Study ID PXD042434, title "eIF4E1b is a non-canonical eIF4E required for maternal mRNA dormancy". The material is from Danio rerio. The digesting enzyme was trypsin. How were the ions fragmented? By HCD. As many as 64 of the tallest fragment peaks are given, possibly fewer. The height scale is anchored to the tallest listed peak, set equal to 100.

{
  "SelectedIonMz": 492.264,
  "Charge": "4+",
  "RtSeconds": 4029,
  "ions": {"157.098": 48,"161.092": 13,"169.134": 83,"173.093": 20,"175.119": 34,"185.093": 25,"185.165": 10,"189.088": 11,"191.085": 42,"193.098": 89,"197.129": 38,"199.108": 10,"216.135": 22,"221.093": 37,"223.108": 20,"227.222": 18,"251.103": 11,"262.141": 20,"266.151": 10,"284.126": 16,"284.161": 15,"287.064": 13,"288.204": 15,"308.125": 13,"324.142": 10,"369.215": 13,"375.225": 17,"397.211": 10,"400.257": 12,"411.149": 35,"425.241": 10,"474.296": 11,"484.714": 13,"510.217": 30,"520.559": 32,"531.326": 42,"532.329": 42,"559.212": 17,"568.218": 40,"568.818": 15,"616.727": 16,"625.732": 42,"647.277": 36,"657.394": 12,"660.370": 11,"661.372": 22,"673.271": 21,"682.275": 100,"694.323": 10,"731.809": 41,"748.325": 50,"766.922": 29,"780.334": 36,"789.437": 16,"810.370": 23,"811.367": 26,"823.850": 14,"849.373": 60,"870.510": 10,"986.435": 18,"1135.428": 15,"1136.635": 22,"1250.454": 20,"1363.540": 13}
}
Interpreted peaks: a2 = 191.085, y14(2+) = 766.922, y10 = 1136.635, y2 = 262.141, y3 = 375.225, y7 = 789.437, y10(2+) = 568.818, y4 = 474.296
Peptide call: SMSKPEGLPHITDVVLDK
Posterior probability: 0.85
Modified residues: none; Matched intensity: 10%; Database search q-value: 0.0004; Protein match: Eukaryotic translation initiation factor 4 gamma 1-like isoform X1 (eif4g1b, A0AC58HE06); Protein's organism: Danio rerio; Neutral mass: 1965.027 Da; Peptide ends: one end was not made by the enzyme; Residues whose order the peaks leave open: S1-K4, P5-L8, P9-I11, T12-V14, D17-K18